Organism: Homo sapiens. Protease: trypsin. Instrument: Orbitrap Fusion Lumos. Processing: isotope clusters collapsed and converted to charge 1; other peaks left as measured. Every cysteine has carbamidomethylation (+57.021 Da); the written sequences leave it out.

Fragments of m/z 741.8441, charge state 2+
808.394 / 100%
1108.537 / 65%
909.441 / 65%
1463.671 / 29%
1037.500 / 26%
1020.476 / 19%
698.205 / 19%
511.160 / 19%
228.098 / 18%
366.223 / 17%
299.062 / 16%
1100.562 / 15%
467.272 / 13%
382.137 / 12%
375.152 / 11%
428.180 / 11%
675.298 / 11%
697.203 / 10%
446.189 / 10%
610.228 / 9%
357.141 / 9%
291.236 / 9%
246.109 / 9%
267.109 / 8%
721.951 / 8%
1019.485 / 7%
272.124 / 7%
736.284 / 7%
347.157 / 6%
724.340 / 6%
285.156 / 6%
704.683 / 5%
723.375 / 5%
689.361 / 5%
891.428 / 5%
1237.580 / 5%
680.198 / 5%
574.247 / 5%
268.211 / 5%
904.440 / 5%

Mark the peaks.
{"228.098": "b3-18", "246.109": "b3", "272.124": "internal-AEA", "347.157": "a4", "357.141": "b4-18", "366.223": "y3", "375.152": "b4", "428.180": "b5-18", "446.189": "b5", "467.272": "y4", "574.247": "b6", "675.298": "b7", "808.394": "y7", "891.428": "y8-18", "909.441": "y8", "1019.485": "y9-18", "1020.476": "y9-17", "1037.500": "y9", "1108.537": "y10", "1237.580": "y11"}

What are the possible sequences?
SSAEAQTPEDTPNK[Label:13C(6)15N(2)]
P(correct): 99%
Could also be: none in contention

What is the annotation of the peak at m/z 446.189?
It is b5 at m/z 446.189: the first 5 residues (SSAEA), charge 1+.

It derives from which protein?
Trans-Golgi network integral membrane protein 2 (TGOLN2, O43493), residues 70 to 83.

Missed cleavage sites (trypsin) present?
Missed sites: 0.

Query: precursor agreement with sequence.
The error is +0.8 ppm relative to the theoretical m/z of 741.8435.